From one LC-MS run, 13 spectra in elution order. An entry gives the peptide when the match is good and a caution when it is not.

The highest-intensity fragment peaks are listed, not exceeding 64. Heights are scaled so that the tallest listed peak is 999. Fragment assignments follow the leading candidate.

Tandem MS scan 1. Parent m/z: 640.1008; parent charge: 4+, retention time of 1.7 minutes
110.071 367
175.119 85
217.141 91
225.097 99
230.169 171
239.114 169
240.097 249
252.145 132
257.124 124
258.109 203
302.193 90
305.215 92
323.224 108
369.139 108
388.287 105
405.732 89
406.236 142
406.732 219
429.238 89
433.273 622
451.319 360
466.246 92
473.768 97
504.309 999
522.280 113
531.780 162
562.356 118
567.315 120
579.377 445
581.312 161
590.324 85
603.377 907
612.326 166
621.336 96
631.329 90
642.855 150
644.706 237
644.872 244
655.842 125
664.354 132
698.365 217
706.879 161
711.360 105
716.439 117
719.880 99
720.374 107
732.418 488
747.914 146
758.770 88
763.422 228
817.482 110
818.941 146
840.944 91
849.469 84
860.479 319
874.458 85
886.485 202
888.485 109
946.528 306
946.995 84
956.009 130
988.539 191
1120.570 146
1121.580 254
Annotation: 451.319 is y1 +K[TMTpro] | 579.377 is y2 +Q | 716.439 is y3 +H | 817.482 is y4 +T | 946.528 is y5 +E | 473.768 is y5++ | 531.780 is y15++++ | 433.273 is b1 +[TMTpro]-Q | 504.309 is b2 +A | 603.377 is b3 +V | 732.418 is b4 +E | 860.479 is b5 +Q | 988.539 is b6 +Q | 562.356 is y2-NH3 | 225.097 is internal SH | 239.114 is internal TH | 240.097 is internal EQ-H2O | 257.124 is internal QQ | 258.109 is internal EQ | 110.071 is immonium H | 305.215 is whole tag
What it could be:
1. [TMTpro]-QAVEQQIQ[Deamidated]SHRETHQK[TMTpro] isolated at M+1: 80%
2. another sequence or form: 20%

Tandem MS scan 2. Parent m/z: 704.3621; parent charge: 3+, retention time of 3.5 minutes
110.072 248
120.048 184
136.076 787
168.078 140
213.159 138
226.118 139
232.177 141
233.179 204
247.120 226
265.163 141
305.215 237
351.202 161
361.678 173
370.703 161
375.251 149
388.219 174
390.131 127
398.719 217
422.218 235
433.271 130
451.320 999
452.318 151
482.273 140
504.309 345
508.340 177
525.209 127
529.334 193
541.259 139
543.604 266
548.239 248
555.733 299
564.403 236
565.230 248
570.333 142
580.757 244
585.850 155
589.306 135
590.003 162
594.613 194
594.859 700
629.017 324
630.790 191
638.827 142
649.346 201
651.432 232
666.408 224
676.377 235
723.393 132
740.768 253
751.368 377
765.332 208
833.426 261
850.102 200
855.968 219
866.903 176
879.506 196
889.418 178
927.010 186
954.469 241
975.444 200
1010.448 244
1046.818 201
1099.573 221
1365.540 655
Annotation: 451.320 is y1 +K[TMTpro] | 564.403 is y2 +L | 651.432 is y3 +S | 433.271 is b1 +[TMTpro]-Q | 504.309 is b2 +A | 751.368 is b4 +SC[Carbamidomethyl] | 1010.448 is b7 +SGD | 136.076 is immonium Y | 305.215 is whole tag
What it could be:
1. [TMTpro]-QASC[Carbamidomethyl]SGDEYRSLK[TMTpro] isolated at M+2: 90%
Modifications: a TMTpro tag on the N-terminus, carbamidomethylation on C4 and a TMTpro tag on K13 | Calculated monoisotopic mass: 2108.0817 Da | Protein: Phosphoacetylglucosamine mutase (PGM3, O95394) | Location: 197-209

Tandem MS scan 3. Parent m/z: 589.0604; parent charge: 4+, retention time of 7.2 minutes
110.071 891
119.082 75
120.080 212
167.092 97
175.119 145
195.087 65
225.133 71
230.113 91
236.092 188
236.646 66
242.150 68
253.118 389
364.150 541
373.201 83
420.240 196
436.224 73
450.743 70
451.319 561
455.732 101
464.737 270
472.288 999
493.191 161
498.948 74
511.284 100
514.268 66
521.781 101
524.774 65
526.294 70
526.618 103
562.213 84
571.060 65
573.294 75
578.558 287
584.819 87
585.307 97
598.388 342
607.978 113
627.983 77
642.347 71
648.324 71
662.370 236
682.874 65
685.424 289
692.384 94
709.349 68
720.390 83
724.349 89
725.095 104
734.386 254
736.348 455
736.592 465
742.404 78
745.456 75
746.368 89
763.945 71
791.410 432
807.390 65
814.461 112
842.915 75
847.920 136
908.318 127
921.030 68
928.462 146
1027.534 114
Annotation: 175.119 is y1 +R | 472.288 is y4 +PVT | 236.646 is y4++ | 734.386 is y6 +FD | 436.224 is y7++ +H | 1027.534 is y9 +VG | 514.268 is y9++ | 420.240 is b1 +[TMTpro]-D | 662.370 is b3 +IE | 791.410 is b4 +E | 928.462 is b5 +H | 464.737 is b5++ | 627.983 is b13+++ | 648.324 is y11-NH3++ | 455.732 is b5-H2O++ | 110.071 is immonium H | 120.080 is immonium F
What it could be:
1. [TMTpro]-DIEEHLQ[Deamidated]RVGHFDPVTR: 85%
2. another sequence or form: 15%
Modifications: a TMTpro tag on the N-terminus and deamidation on Q7 | Calculated monoisotopic mass: 2352.2147 Da | Protein: E3 ubiquitin-protein ligase CHIP (STUB1, Q9UNE7) | Location: 256-272

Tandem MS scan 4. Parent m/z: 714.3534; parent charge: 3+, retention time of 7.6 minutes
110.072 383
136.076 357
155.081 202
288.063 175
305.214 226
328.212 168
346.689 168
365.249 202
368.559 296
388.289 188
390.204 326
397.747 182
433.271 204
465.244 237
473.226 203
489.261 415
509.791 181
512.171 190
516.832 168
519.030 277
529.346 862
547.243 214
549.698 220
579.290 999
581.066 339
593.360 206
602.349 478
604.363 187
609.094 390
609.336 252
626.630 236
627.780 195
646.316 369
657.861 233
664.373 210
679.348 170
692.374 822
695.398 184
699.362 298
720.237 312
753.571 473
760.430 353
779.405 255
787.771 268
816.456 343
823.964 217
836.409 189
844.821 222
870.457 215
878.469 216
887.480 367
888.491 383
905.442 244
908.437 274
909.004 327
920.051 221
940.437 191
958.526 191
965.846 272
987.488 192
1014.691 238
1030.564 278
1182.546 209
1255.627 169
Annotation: 529.346 is y5 | 816.456 is y8 +TAD | 887.480 is y9 +A | 958.526 is y10 +A | 465.244 is b1 +[TMTpro]-C[Carbamidomethyl] | 579.290 is b3 +GG | 692.374 is b4 +L | 779.405 is b5 +S | 870.457 is y9-NH3 | 664.373 is a4 | 305.214 is whole tag | 888.491 is y9 M+1
What it could be:
1. [TMTpro]-C[Carbamidomethyl]GGLSC[Carbamidomethyl]N[Deamidated]GAAATADLALGR isolated at M+1: 90%
Modifications: a TMTpro tag on the N-terminus, carbamidomethylation on C1, carbamidomethylation on C6 and deamidation on N7 | Calculated monoisotopic mass: 2139.0373 Da | Protein: Laminin subunit beta-2 (LAMB2, P55268) | Location: 1437-1455

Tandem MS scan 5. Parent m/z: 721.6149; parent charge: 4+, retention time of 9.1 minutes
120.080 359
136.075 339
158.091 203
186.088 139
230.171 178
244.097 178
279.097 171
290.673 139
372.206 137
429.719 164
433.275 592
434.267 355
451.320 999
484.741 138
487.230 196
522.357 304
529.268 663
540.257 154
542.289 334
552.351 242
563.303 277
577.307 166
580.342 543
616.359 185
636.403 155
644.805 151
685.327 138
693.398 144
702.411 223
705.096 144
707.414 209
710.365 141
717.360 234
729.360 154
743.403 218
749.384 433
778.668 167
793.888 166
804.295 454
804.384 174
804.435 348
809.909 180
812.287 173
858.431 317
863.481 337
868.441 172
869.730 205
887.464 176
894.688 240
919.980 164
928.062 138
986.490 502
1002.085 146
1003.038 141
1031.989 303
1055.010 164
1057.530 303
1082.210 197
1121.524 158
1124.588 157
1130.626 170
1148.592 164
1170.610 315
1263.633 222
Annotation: 451.320 is y1 +K[TMTpro] | 522.357 is y2 +A | 636.403 is y3 +N | 729.360 is y11++ | 433.275 is b1 +[TMTpro]-Q | 580.342 is b2 +F | 743.403 is b3 +Y | 858.431 is b4 +D | 986.490 is b5 +Q | 1057.530 is b6 +A | 1170.610 is b7 +L | 685.327 is y10-NH3++ | 552.351 is a2 | 717.360 is parent-NH3++++ | 120.080 is immonium F | 136.075 is immonium Y
What it could be:
1. [TMTpro]-QFYDQALQQAVVDDDANNAK[TMTpro] plus a sodium ion in place of a proton (+21.982 Da), site not determined: 90%
Protein: CD81 antigen (CD81, P60033) | Location: 125-144

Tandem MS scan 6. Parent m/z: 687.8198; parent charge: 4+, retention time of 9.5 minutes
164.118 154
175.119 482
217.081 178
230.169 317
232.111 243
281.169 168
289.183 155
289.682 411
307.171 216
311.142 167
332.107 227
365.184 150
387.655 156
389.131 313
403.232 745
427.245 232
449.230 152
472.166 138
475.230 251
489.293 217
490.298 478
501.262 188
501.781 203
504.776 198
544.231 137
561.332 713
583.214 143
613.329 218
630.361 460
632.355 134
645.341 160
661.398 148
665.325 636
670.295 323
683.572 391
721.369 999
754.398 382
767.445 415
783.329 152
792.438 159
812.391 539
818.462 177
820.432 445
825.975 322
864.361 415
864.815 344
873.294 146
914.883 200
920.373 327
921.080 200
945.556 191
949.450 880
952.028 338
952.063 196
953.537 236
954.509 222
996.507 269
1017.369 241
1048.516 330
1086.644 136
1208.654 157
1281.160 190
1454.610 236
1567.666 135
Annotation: 175.119 is y1 +R | 403.232 is y3 +VE | 665.325 is y5 +FD | 812.391 is y6 +F | 949.450 is y7 +H | 475.230 is y7++ | 1048.516 is y8 +V | 670.295 is y10++ +MC[Carbamidomethyl] | 1454.610 is y11 +D | 864.361 is y14++ +GSE | 914.883 is y15++ +T | 490.298 is b2 +[TMTpro]-QG | 561.332 is b3 +A | 721.369 is b4 +C[Carbamidomethyl] | 820.432 is b5 +V | 783.329 is y12-H2O++ | 792.438 is a5 | 217.081 is internal SE | 332.107 is internal SED | 389.131 is internal GSED | 544.231 is internal C[Carbamidomethyl]VHF
What it could be:
1. [TMTpro]-QGAC[Carbamidomethyl]VVTGSEDMC[Carbamidomethyl]VHFFDVER isolated at M+1: 99%
Modifications: a TMTpro tag on the N-terminus, carbamidomethylation on C4 and carbamidomethylation on C13 | Calculated monoisotopic mass: 2746.2474 Da | Protein: WD repeat-containing protein 13 (WDR13, Q9H1Z4) | Location: 420-440

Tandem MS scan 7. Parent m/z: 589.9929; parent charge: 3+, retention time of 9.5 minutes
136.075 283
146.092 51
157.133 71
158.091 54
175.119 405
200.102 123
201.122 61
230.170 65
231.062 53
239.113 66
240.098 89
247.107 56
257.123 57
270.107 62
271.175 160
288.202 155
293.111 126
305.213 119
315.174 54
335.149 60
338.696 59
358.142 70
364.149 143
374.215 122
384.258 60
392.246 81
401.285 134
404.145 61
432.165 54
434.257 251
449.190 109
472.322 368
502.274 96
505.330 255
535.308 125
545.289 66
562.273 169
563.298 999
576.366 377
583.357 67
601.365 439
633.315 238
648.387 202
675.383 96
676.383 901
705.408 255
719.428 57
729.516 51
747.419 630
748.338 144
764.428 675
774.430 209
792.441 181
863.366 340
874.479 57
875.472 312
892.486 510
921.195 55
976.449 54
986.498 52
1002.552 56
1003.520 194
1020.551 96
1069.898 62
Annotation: 175.119 is y1 +R | 288.202 is y2 +L | 401.285 is y3 +I | 472.322 is y4 +A | 601.365 is y5 +E | 764.428 is y6 +Y | 892.486 is y7 +Q | 1020.551 is y8 +Q | 434.257 is b1 +[TMTpro]-E | 563.298 is b2 +E | 676.383 is b3 +L | 747.419 is b4 +A | 875.472 is b5 +Q | 158.091 is y1-NH3 | 271.175 is y2-NH3 | 384.258 is y3-NH3 | 583.357 is y5-H2O | 874.479 is y7-H2O | 545.289 is b2-H2O | 535.308 is a2 | 648.387 is a3 | 719.428 is a4 | 200.102 is internal AQ | 257.123 is internal QQ | 293.111 is internal YE | 364.149 is internal YEA | 136.075 is immonium Y | 305.213 is whole tag
What it could be:
1. [TMTpro]-EELAQQYEAILR isolated at M+1: 99%
Modifications: a TMTpro tag on the N-terminus | Calculated monoisotopic mass: 1765.9535 Da | Protein: Synaptic vesicle glycoprotein 2A (SV2A, Q7L0J3) | Location: 146-157

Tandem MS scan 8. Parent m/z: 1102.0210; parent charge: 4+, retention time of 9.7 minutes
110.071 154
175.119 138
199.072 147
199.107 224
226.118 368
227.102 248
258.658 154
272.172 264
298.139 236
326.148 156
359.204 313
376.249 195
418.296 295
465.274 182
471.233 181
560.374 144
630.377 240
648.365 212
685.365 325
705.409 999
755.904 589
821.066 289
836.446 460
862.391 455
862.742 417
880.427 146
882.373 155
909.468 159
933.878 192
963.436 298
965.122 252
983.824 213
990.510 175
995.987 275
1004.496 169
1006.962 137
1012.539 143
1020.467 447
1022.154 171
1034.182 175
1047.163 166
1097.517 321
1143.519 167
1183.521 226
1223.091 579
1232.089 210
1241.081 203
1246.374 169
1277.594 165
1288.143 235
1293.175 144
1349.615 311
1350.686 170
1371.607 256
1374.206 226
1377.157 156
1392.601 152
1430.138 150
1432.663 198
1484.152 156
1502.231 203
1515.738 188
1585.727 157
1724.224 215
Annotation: 175.119 is y1 +R | 272.172 is y2 +P | 359.204 is y3 +S | 862.391 is y8 | 963.436 is y9 +T | 1020.467 is y10 +G | 1183.521 is y11 +Y | 1371.607 is y13 +TS | 1277.594 is y25++ | 376.249 is b1 +[TMTpro]-A | 705.409 is b4 +LTD | 836.446 is b5 +M | 1288.143 is b20++ | 1223.091 is b19-NH3++ | 1097.517 is parent-NH3++++
What it could be:
1. [TMTpro]-ALTDMPQMRMELERPGGN[Deamidated]EITRGGSTSYGTGSETESPR isolated at M+1: 55%
2. [TMTpro]-ALTDMPQ[Deamidated]MRMELERPGGNEITRGGSTSYGTGSETESPR isolated at M+1: 25%
3. [TMTpro]-ALTDMPQMRMELERPGGNEITRGGSTSYGTGSETESPR isolated at M+2: 10%
Protein: Fibrinogen alpha chain (FGA, P02671) | Location: 250-287

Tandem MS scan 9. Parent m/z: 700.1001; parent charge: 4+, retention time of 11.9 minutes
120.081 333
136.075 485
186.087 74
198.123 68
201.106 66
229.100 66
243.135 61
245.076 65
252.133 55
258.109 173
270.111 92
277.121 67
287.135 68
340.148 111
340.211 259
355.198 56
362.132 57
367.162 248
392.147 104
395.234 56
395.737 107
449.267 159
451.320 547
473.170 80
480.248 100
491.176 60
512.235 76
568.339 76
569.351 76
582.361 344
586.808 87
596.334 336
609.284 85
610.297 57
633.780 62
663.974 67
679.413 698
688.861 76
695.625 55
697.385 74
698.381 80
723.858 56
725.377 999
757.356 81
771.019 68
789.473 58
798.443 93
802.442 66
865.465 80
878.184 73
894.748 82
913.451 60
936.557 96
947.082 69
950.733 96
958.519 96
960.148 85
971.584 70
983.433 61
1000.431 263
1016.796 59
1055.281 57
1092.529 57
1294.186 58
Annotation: 451.320 is y1 +K[TMTpro] | 582.361 is y2 +M | 679.413 is y3 +P | 340.211 is y3++ | 449.267 is b2 +[TMTpro]-SG | 596.334 is b3 +F | 725.377 is b4 +E | 568.339 is a3 | 697.385 is a4 | 201.106 is internal PM-CO | 229.100 is internal PM | 243.135 is internal IE | 245.076 is internal ED | 252.133 is internal PPG | 367.162 is internal PPGD | 392.147 is internal FED | 480.248 is internal PPGDI | 512.235 is internal PGDIE | 609.284 is internal PPGDIE | 120.081 is immonium F | 136.075 is immonium Y
What it could be:
1. [TMTpro]-SGFEPPGDIEFEDYTQPMK[TMTpro] isolated at M+2: 90%
Modifications: a TMTpro tag on the N-terminus and a TMTpro tag on K19 | Calculated monoisotopic mass: 2794.3657 Da | Protein: Formin-binding protein 1 (FNBP1, Q96RU3) | Location: 274-292

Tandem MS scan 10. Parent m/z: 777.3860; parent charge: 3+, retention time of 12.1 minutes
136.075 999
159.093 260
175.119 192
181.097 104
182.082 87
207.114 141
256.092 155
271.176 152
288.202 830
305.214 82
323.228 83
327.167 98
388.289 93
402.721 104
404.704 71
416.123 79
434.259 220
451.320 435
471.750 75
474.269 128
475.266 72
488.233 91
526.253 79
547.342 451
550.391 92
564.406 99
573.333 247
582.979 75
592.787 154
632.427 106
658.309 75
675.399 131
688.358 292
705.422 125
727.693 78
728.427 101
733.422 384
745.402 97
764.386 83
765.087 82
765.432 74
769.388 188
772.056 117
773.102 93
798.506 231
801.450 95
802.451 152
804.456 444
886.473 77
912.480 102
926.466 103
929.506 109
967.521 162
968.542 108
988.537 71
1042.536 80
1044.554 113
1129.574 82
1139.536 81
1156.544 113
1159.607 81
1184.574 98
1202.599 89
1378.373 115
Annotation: 175.119 is y1 +R | 288.202 is y2 +L | 474.269 is y4 +AD | 573.333 is y5 +V | 688.358 is y6 +D | 801.450 is y7 +L | 929.506 is y8 +Q | 1202.599 is y11 +GSE | 434.259 is b1 +[TMTpro]-E | 547.342 is b2 +L | 733.422 is b3 +W | 804.456 is b4 +A | 967.521 is b5 +Y | 1184.574 is b7 +C[Carbamidomethyl]G | 271.176 is y2-NH3 | 912.480 is y8-NH3 | 705.422 is a3 | 136.075 is immonium Y | 159.093 is immonium W | 305.214 is whole tag | 802.451 is y7 M+1
What it could be:
1. [TMTpro]-ELWAYC[Carbamidomethyl]GSEQLDVADLR isolated at M+1: 99%
Modifications: a TMTpro tag on the N-terminus and carbamidomethylation on C6 | Calculated monoisotopic mass: 2328.1381 Da | Protein: Methionine synthase (MTR, Q99707) | Location: 1148-1164

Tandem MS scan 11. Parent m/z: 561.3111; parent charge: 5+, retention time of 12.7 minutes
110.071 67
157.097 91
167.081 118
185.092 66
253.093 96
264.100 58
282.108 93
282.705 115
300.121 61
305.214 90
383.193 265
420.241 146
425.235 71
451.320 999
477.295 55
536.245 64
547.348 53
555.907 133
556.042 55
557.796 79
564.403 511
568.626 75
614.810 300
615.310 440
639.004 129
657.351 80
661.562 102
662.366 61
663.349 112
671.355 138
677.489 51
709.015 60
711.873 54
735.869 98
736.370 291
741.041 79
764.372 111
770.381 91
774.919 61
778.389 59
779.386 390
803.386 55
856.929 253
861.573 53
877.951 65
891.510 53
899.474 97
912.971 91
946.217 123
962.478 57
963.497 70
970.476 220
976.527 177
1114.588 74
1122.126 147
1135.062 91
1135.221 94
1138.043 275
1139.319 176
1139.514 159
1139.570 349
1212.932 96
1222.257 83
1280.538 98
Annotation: 451.320 is y1 +K[TMTpro] | 564.403 is y2 +I | 282.705 is y2++ | 677.489 is y3 +I | 861.573 is y5 +PS | 420.241 is b1 +[TMTpro]-D | 764.372 is b4 +TQD | 976.527 is b6 +IV | 614.810 is b8++ +HD | 671.355 is b9++ +L | 735.869 is b10++ +E | 779.386 is b11++ +S | 912.971 is b14++ +PGI | 970.476 is b15++ +D | 770.381 is b11-H2O++ | 282.108 is internal DPS-H2O | 300.121 is internal DPS | 383.193 is internal PGID | 110.071 is immonium H | 305.214 is whole tag | 615.310 is b8++ M+1 | 736.370 is b10++ M+1
What it could be:
1. [TMTpro]-DTQDIVHDLESPGIDPSIIK[TMTpro] isolated at M+2: 99%
Modifications: a TMTpro tag on the N-terminus and a TMTpro tag on K20 | Calculated monoisotopic mass: 2799.5151 Da | Protein: Microtubule-actin cross-linking factor 1, isoforms 6/7 (MACF1, O94854) | Location: 2149-2168

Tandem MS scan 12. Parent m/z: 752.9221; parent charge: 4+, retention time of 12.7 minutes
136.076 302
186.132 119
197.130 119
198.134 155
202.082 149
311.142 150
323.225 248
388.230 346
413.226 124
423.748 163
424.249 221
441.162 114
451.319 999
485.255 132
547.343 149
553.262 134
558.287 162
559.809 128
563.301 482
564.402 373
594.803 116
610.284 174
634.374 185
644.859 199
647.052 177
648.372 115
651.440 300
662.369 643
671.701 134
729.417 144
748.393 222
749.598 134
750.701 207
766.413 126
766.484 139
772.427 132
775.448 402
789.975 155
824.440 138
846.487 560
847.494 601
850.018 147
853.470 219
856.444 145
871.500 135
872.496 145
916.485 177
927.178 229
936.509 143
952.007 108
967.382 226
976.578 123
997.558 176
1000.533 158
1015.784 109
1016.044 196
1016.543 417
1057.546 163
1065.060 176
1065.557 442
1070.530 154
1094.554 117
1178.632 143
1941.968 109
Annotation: 451.319 is y1 +K[TMTpro] | 564.402 is y2 +L | 651.440 is y3 +S | 563.301 is b2 +[TMTpro]-EE | 662.369 is b3 +V | 775.448 is b4 +L | 846.487 is b5 +A | 871.500 is b13++ | 1000.533 is b15++ +EE | 1065.060 is b16++ +E | 1178.632 is b18++ +LN | 766.413 is y10-H2O++ | 916.485 is y13-NH3++ | 952.007 is y14-NH3++ | 1016.044 is y15-NH3++ | 634.374 is a3 | 847.494 is b5 M+1 | 1016.543 is y15-NH3++ M+1 | 1065.557 is b16++ M+1
What it could be:
1. [TMTpro]-EEVLALQAEVAQREEELNSLK[TMTpro] isolated at M+2: 99%
Modifications: a TMTpro tag on the N-terminus and a TMTpro tag on K21 | Calculated monoisotopic mass: 3005.6530 Da | Protein: Adenylyltransferase and sulfurtransferase MOCS3 (MOCS3, O95396) | Location: 5-25

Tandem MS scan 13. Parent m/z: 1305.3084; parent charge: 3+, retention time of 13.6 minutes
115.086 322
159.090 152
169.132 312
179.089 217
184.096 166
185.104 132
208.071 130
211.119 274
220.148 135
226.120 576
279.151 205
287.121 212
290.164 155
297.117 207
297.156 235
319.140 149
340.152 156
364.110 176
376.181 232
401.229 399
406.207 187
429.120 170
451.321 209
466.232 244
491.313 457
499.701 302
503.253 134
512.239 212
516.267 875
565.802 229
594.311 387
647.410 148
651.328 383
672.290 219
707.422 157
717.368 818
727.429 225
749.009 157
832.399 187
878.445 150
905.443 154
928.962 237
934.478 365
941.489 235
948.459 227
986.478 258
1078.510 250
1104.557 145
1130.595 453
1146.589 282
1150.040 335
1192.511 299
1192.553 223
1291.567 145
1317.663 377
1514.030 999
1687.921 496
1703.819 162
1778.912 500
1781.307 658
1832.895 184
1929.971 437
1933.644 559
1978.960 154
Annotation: 717.368 is y5 | 832.399 is y6 +D | 1703.819 is y15 | 491.313 is b2 +[TMTpro]-SV | 647.410 is b4 +GV | 934.478 is b7 +GDD | 1130.595 is b9 +PV
What it could be:
1. [TMTpro]-SVGVGDDPVGESLENPQPQAPLGMMTGLDHYIER isolated at M+1: 60%
2. another sequence or form: 40%

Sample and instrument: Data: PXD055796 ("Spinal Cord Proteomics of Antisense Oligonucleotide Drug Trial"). The sample was obtained from Homo sapiens. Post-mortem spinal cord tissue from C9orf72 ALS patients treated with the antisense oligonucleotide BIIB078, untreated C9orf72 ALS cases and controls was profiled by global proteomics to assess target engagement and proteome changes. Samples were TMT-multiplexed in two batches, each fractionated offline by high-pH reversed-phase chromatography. Enzymatic digestion was performed using trypsin. Fragmentation: HCD; instrument: Orbitrap Astral.